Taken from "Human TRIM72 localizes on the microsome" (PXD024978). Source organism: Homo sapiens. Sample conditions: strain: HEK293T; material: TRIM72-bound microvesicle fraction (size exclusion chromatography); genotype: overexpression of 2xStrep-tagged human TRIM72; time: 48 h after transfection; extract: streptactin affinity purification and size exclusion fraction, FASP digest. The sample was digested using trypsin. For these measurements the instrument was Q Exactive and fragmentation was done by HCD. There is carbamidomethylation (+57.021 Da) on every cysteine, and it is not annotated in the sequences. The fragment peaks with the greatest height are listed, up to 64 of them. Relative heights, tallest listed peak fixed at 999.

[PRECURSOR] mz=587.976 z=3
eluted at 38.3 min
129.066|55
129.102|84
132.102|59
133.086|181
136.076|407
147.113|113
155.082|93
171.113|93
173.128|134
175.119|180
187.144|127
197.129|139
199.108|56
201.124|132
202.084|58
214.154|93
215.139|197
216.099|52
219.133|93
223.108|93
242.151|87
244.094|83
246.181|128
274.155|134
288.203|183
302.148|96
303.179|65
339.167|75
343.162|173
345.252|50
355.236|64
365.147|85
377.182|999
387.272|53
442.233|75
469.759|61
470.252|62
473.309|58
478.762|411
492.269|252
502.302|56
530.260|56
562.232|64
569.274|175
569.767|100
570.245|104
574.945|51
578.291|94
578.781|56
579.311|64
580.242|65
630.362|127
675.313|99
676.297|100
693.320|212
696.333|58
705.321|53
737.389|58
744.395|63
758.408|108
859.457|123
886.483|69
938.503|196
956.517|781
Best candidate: ISQSNYIPTQQDVLR (prob. 99%)
Theoretical neutral mass: 1760.9057 Da
Matched intensity: 46%
Cleavages seen: 10 of 14
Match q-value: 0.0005
Protein: Guanine nucleotide-binding protein G(i) subunit alpha-3 (GNAI3, P08754)
Identified fragments:
imm. Y: 136.076
int PT-CO: 171.113
a2: 173.128
y1: 175.119
int PT: 199.108
b2: 201.124
int SN: 202.084
int SQ: 216.099
int QD: 244.094
y2: 288.203
int QDV: 343.162
int SNY: 365.147
y3: 387.272
y8-H2O++: 469.759
y8-NH3++: 470.252
y8++: 478.762
y4: 502.302
b5: 530.260
y5: 630.362
b6-H2O: 675.313
b6-NH3: 676.297
b6: 693.320
y7: 859.457
y8-H2O: 938.503
y8: 956.517